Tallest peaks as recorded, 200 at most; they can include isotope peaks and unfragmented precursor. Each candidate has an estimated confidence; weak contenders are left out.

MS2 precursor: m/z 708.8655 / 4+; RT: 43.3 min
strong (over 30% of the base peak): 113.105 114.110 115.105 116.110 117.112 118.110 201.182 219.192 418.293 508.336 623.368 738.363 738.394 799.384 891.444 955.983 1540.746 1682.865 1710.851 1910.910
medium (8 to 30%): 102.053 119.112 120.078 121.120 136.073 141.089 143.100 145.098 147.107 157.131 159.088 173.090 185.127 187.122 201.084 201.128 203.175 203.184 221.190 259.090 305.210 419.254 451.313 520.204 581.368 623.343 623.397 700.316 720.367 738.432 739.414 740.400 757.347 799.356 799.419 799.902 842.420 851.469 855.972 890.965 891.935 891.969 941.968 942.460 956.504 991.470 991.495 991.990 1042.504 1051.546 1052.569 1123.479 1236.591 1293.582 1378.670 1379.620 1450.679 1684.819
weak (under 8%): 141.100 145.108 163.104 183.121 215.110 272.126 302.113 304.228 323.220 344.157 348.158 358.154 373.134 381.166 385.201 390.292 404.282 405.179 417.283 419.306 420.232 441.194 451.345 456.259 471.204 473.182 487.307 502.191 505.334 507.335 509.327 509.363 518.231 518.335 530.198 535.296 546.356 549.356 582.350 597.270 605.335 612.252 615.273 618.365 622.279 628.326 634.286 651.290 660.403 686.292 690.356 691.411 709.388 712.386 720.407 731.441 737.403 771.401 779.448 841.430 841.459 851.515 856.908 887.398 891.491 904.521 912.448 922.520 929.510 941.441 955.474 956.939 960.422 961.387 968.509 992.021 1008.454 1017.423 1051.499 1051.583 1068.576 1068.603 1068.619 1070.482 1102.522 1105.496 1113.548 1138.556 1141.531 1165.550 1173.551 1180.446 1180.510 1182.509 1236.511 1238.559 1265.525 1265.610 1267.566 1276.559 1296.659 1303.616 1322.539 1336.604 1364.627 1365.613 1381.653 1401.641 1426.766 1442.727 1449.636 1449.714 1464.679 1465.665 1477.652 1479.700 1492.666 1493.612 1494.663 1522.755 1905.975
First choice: [iTRAQ8plex]-LYMEARPMEDGLAEAIDDGK[iTRAQ8plex]
Assignment confidence: 99%
Chemical formula: C108[13C]14H198N30[15N]2O40S2
Monoisotopic mass: 2831.4295 Da
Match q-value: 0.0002
Identified fragments: reporter 113.105, reporter 114.110, reporter 115.105, reporter 116.110, reporter 117.112, reporter 118.110, reporter 119.112, reporter 121.120, imm. Y 136.073, LA internal 185.127, AEA internal 272.126, RPM internal 385.201, b1 418.293, y1 451.313, y2 508.336, b2 581.368, y3 623.368, y4 738.394, b11(2+) 799.384, b4 841.459, y5 851.469, b13(2+) 891.444, y6-H2O 904.521, y6 922.520, b14(2+) 955.983, b15(2+) 991.495, b15(2+) 13C 991.990, y7 1051.546, b6 1068.576, b8 1296.659, b10-H2O 1522.755, b10 1540.746, a12 1682.865, b12 1710.851, b14 1910.910

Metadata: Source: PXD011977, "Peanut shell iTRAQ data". This one is from Arachis hypogaea. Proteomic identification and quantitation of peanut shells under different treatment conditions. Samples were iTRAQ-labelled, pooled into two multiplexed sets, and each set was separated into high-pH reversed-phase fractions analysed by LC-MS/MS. Proteolysis: trypsin. Mass spectrometer: TripleTOF 5600.